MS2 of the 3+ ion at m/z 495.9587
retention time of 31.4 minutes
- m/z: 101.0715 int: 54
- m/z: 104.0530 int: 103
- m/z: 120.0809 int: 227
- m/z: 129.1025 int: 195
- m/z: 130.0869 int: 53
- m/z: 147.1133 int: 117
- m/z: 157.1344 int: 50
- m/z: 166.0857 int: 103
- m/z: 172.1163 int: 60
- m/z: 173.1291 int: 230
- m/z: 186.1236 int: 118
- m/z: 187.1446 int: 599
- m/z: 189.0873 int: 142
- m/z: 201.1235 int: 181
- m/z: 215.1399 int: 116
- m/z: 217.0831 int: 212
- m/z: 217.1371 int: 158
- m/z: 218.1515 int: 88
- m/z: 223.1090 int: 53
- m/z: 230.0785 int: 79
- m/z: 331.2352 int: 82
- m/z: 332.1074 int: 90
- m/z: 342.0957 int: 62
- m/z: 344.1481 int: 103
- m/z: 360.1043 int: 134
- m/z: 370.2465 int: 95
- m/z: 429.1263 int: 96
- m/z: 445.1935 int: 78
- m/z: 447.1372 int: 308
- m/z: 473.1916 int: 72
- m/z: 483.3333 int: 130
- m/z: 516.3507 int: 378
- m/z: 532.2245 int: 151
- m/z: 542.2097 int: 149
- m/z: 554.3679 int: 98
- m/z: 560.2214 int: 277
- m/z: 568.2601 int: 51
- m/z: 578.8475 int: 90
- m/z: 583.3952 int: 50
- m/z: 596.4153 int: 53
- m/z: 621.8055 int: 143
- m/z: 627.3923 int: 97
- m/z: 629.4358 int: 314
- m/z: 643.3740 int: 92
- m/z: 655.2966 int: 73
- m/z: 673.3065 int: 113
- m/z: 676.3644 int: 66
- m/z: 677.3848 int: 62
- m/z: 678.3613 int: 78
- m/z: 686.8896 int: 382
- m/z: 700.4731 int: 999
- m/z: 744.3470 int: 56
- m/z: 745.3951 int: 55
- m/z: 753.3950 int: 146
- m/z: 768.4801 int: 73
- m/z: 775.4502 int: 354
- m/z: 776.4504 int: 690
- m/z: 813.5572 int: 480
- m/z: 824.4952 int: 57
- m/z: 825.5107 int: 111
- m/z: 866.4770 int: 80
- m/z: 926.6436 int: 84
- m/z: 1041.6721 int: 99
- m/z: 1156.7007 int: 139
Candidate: ISEDDLIALGKIAK [firm, 99%]
Modified residues: none
Formula: C66H116N16O22
Calculated monoisotopic mass: 1484.8450 Da
Explained intensity: 60%
Precursor neutral mass: 1484.854 Da
Peaks accounted for:
- m/z: 101.0715 int: 54 ion: none
- m/z: 104.0530 int: 103 ion: none
- m/z: 120.0809 int: 227 ion: none
- m/z: 129.1025 int: 195 ion: y_1-H2O
- m/z: 130.0869 int: 53 ion: y_1-NH3
- m/z: 147.1133 int: 117 ion: y_1
- m/z: 157.1344 int: 50 ion: none
- m/z: 166.0857 int: 103 ion: none
- m/z: 172.1163 int: 60 ion: none
- m/z: 173.1291 int: 230 ion: a_2
- m/z: 186.1236 int: 118 ion: int(GK)
- m/z: 187.1446 int: 599 ion: none
- m/z: 189.0873 int: 142 ion: int(SE-CO)
- m/z: 201.1235 int: 181 ion: b_2
- m/z: 215.1399 int: 116 ion: none
- m/z: 217.0831 int: 212 ion: int(SE)
- m/z: 217.1371 int: 158 ion: none
- m/z: 218.1515 int: 88 ion: y_2
- m/z: 223.1090 int: 53 ion: none
- m/z: 230.0785 int: 79 ion: none
- m/z: 331.2352 int: 82 ion: y_3
- m/z: 332.1074 int: 90 ion: int(SED)
- m/z: 342.0957 int: 62 ion: int(EDD-H2O)
- m/z: 344.1481 int: 103 ion: int(DDL)
- m/z: 360.1043 int: 134 ion: int(EDD)
- m/z: 370.2465 int: 95 ion: int(ALGK)
- m/z: 429.1263 int: 96 ion: none
- m/z: 445.1935 int: 78 ion: b_4
- m/z: 447.1372 int: 308 ion: int(SEDD)
- m/z: 473.1916 int: 72 ion: int(EDDL)
- m/z: 483.3333 int: 130 ion: none
- m/z: 516.3507 int: 378 ion: y_5
- m/z: 532.2245 int: 151 ion: a_5
- m/z: 542.2097 int: 149 ion: b_5-H2O
- m/z: 554.3679 int: 98 ion: none
- m/z: 560.2214 int: 277 ion: b_5
- m/z: 568.2601 int: 51 ion: none
- m/z: 578.8475 int: 90 ion: y_11^2+
- m/z: 583.3952 int: 50 ion: none
- m/z: 596.4153 int: 53 ion: none
- m/z: 621.8055 int: 143 ion: none
- m/z: 627.3923 int: 97 ion: none
- m/z: 629.4358 int: 314 ion: y_6
- m/z: 643.3740 int: 92 ion: y_12^2+
- m/z: 655.2966 int: 73 ion: b_6-H2O
- m/z: 673.3065 int: 113 ion: b_6
- m/z: 676.3644 int: 66 ion: none
- m/z: 677.3848 int: 62 ion: none
- m/z: 678.3613 int: 78 ion: none
- m/z: 686.8896 int: 382 ion: y_13^2+
- m/z: 700.4731 int: 999 ion: y_7
- m/z: 744.3470 int: 56 ion: none
- m/z: 745.3951 int: 55 ion: none
- m/z: 753.3950 int: 146 ion: none
- m/z: 768.4801 int: 73 ion: none
- m/z: 775.4502 int: 354 ion: none
- m/z: 776.4504 int: 690 ion: none
- m/z: 813.5572 int: 480 ion: y_8
- m/z: 824.4952 int: 57 ion: none
- m/z: 825.5107 int: 111 ion: none
- m/z: 866.4770 int: 80 ion: none
- m/z: 926.6436 int: 84 ion: y_9
- m/z: 1041.6721 int: 99 ion: y_10
- m/z: 1156.7007 int: 139 ion: y_11

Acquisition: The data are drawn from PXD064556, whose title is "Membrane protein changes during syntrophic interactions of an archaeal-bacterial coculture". The study covers Nitratidesulfovibrio vulgaris str. Hildenborough and Methanococcus maripaludis S2. The sample: treatment: monoculture; material: whole cells; medium: CCMA medium, anaerobic, 37 °C; time: stationary phase. Protein digestion was performed with trypsin. Acquisition details: instrument Orbitrap Exploris 480, fragmentation HCD.